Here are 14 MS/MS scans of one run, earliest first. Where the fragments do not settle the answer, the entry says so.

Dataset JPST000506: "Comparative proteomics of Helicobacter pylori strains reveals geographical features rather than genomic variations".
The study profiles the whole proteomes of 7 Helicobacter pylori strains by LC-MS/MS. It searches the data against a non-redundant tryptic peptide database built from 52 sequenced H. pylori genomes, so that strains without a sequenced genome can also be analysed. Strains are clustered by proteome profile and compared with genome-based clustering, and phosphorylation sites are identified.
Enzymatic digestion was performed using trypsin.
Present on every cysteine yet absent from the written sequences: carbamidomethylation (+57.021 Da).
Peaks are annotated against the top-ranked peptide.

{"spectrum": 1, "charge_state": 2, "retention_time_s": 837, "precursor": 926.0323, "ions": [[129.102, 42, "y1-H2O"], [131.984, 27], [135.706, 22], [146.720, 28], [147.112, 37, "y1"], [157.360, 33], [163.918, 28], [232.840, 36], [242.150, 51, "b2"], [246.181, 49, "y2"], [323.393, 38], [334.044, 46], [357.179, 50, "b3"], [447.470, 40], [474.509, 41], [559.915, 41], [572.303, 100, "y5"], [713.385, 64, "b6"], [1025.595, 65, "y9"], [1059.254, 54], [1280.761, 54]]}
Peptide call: LQDKLDILILNPNDVK (90%)

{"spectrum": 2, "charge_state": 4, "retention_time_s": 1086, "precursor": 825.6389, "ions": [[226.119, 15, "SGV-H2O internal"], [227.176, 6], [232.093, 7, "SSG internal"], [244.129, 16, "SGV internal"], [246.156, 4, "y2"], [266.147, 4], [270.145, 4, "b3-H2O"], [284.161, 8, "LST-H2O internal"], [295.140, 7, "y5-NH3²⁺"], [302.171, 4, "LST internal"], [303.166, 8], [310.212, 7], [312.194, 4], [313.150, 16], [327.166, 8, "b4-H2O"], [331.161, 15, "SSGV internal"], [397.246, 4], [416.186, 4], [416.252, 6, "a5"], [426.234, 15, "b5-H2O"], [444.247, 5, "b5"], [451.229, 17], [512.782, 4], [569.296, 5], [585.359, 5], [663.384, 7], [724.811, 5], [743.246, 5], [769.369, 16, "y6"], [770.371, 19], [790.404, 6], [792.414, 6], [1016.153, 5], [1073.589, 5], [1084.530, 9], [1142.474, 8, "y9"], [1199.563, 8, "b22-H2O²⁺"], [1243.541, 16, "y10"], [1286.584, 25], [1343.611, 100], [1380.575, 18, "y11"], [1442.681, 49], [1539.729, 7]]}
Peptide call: LSSGVSILSTLYSTHQNMHTEEDYQTMAR (60%)

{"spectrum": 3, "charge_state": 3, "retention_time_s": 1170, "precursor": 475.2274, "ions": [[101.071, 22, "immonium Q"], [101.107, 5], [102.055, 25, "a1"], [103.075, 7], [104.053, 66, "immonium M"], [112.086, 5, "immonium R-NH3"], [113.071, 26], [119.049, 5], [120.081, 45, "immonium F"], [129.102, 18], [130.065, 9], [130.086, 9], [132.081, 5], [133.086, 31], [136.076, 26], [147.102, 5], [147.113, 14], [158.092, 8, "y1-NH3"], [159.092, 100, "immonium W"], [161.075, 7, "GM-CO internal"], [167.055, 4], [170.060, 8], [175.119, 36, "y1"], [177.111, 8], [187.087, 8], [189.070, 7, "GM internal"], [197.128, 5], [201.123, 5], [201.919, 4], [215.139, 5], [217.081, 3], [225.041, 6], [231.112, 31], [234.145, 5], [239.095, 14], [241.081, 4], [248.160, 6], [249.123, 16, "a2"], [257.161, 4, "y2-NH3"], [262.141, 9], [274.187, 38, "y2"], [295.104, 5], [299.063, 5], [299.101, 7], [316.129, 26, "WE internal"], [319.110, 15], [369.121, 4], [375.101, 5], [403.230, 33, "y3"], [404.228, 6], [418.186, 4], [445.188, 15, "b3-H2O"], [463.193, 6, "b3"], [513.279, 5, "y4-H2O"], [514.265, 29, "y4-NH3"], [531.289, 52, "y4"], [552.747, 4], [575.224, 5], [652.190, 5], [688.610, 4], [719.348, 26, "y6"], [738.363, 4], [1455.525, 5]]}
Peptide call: EFWEIGMQEVR (98%)

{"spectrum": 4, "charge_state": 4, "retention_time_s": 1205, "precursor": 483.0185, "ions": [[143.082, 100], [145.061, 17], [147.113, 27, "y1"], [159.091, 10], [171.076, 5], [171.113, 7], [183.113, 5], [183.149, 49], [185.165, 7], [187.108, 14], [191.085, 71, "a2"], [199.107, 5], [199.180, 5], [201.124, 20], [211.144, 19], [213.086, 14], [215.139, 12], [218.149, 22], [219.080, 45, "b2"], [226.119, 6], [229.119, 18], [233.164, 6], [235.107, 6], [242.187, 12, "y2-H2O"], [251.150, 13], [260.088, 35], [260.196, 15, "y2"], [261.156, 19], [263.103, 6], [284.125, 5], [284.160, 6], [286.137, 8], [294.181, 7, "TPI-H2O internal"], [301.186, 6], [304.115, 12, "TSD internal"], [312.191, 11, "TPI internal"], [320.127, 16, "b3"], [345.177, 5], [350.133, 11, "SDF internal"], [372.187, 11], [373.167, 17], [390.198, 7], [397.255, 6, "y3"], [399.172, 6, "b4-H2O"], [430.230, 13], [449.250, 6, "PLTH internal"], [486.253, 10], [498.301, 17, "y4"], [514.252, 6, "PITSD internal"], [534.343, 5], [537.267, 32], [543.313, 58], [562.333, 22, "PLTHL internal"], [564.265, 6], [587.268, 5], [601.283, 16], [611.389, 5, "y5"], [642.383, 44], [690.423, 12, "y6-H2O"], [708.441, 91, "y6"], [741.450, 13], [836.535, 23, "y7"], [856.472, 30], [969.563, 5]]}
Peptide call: SMTPITSDFLKPLTHLK (99%)

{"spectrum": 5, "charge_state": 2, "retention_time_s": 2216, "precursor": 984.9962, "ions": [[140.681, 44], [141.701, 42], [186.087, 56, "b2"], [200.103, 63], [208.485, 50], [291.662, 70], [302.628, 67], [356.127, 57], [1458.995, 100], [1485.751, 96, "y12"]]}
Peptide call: ANAQVFSTLFNHLSYEK (60%)

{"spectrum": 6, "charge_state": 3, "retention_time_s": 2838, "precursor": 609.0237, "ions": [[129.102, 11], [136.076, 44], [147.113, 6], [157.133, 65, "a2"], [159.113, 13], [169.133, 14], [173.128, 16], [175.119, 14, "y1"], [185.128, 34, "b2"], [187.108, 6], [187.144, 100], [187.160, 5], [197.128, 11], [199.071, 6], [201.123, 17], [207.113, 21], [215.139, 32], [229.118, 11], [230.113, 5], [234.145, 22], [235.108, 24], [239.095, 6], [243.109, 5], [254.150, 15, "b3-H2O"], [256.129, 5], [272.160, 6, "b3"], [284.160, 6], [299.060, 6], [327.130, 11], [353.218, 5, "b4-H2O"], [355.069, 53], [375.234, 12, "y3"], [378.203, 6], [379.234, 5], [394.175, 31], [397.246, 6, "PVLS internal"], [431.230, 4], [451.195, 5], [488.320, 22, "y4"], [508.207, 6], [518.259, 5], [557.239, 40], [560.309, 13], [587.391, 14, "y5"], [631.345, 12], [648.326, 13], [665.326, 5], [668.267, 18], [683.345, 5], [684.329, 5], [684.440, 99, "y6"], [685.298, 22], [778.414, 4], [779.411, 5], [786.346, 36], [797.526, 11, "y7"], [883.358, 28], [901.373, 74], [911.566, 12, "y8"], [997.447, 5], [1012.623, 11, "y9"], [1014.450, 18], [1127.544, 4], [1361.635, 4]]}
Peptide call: AISVSINQTNLPVLSLR (99%)

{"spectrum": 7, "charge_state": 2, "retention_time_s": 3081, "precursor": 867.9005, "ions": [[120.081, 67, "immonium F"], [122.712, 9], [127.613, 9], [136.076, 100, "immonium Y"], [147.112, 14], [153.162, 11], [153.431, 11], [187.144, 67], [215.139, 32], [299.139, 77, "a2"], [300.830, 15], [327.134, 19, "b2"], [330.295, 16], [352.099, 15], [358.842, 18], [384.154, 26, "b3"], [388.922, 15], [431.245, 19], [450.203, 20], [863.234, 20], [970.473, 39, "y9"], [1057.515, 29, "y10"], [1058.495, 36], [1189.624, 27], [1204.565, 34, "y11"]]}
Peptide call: YYGFFSYNGASVGFR (90%)

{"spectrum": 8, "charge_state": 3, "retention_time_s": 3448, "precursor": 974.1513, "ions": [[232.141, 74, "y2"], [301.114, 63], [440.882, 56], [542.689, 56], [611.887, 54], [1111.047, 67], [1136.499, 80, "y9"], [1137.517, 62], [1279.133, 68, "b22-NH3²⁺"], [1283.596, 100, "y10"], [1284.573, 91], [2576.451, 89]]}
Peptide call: KNPHLLSSPTVYNSVFNDVQFWDGR (60%)

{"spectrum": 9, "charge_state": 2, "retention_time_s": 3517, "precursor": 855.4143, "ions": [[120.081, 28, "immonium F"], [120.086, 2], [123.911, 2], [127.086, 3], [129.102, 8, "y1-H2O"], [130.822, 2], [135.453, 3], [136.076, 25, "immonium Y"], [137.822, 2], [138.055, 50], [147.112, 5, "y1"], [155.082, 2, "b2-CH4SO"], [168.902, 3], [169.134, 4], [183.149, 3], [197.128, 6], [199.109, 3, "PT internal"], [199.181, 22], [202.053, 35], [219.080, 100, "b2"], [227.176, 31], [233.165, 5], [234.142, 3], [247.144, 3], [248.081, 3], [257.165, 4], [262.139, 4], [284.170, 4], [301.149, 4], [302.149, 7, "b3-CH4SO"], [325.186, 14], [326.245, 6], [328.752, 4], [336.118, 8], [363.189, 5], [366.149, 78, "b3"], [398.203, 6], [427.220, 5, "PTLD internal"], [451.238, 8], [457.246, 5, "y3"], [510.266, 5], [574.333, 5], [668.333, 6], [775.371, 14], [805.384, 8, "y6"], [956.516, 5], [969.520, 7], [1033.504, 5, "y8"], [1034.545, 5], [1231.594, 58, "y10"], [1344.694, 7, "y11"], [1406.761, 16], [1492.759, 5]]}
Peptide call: AM[Oxidation]FLPTLDANYYFK (99%)

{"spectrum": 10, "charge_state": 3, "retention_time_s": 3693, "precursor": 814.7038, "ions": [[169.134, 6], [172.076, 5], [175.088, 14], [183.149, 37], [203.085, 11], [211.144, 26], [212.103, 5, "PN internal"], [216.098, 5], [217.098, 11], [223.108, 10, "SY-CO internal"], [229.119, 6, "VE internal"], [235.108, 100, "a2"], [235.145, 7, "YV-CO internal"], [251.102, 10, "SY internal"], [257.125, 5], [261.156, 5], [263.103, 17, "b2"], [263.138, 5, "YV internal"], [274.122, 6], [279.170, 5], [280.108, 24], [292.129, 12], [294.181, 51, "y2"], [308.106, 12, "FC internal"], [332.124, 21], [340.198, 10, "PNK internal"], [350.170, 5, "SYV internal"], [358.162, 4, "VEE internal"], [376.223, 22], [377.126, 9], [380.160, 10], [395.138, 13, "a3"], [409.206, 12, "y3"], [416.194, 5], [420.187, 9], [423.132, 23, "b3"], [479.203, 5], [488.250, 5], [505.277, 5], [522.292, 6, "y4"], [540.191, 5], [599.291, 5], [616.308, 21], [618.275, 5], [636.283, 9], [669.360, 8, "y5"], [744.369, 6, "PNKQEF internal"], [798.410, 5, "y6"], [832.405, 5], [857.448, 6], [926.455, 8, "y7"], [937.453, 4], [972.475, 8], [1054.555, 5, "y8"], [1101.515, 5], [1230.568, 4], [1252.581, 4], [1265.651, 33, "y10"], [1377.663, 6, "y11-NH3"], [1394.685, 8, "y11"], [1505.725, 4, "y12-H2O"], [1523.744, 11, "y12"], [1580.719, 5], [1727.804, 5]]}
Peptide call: DFCFSYVEEPNKQEFLDFK (99%)

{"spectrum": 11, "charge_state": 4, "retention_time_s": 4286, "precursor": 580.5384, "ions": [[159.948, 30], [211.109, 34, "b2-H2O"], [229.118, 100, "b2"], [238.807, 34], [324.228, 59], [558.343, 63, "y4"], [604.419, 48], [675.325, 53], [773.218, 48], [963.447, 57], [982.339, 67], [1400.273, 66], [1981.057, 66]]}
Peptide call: VEVEVPEEYMGDVIGDLNRR (60%)

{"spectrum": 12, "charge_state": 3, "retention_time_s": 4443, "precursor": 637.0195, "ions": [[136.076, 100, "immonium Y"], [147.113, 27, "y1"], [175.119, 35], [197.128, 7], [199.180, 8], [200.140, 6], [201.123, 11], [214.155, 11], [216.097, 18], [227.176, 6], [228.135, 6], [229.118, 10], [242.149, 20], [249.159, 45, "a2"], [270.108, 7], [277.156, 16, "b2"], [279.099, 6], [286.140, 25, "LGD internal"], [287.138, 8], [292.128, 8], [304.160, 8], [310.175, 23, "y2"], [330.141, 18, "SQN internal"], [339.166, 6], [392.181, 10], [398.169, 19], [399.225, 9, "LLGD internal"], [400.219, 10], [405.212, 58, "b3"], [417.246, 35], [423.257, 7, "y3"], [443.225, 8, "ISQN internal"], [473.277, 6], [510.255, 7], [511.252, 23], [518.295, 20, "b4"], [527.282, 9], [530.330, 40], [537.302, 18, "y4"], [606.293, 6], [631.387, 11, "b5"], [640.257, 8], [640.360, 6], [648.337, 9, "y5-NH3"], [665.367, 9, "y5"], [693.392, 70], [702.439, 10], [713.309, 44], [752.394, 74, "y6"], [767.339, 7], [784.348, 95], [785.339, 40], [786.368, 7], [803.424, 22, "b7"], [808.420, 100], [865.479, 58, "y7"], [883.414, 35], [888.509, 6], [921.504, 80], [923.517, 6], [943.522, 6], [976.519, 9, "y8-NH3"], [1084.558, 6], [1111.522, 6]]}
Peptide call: LYQLLGDLQISQNLYK (99%)

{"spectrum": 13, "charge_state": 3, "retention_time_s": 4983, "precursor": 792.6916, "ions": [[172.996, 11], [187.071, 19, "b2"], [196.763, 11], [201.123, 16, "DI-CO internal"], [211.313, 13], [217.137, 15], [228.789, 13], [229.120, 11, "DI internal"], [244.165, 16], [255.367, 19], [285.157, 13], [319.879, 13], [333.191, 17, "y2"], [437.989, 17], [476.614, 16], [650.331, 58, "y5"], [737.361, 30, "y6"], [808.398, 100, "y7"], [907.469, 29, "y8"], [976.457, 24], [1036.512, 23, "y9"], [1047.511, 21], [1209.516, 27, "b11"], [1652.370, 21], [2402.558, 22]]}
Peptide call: DADGLWEGHDIMEVASPYGWK (90%)

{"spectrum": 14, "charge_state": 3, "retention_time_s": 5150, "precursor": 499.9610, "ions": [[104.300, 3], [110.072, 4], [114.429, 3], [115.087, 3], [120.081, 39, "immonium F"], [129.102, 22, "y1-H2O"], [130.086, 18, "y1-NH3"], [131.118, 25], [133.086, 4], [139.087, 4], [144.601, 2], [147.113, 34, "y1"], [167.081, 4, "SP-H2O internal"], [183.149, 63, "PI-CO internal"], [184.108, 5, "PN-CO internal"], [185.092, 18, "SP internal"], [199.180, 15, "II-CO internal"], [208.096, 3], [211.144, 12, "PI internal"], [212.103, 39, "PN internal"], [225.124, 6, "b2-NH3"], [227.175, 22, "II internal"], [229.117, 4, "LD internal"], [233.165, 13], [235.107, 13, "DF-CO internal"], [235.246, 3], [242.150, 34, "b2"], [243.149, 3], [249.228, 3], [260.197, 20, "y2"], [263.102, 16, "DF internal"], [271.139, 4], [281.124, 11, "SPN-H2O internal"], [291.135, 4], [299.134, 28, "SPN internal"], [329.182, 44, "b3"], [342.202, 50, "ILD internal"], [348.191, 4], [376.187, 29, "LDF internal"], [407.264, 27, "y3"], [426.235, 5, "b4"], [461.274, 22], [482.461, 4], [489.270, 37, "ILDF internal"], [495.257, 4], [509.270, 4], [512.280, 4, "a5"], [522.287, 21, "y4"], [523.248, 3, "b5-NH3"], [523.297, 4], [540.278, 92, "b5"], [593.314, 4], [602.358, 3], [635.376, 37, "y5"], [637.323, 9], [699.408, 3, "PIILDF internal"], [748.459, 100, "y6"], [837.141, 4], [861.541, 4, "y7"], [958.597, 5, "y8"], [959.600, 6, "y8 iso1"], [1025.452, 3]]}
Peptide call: LQSPNPIILDFIK (99%)